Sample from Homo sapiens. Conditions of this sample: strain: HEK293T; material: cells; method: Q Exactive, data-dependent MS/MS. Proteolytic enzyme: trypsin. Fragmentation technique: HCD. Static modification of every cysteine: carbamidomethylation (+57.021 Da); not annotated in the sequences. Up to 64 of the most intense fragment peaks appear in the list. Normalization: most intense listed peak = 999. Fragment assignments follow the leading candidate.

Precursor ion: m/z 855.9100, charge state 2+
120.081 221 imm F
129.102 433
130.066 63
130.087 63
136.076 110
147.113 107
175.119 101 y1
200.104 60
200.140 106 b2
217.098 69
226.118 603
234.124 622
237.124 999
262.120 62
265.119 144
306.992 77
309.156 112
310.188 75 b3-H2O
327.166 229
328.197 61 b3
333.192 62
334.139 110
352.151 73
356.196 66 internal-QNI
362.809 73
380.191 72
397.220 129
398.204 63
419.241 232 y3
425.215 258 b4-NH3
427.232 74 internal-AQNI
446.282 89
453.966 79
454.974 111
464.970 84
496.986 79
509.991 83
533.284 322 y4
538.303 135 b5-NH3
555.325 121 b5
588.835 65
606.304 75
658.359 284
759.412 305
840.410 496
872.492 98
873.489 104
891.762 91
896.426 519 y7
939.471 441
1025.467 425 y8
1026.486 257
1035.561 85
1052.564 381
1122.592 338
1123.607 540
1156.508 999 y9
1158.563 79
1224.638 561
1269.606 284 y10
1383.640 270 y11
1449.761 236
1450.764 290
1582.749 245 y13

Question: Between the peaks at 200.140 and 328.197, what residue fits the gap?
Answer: The gap amounts to 128.057; the matching residue is glutamine (Q) at residue mass 128.059.

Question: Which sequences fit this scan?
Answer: KAQNIMESFENPFR, probability 0.90

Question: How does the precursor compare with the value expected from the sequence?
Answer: The error is -8.2 ppm, given a calculated m/z of 855.9170.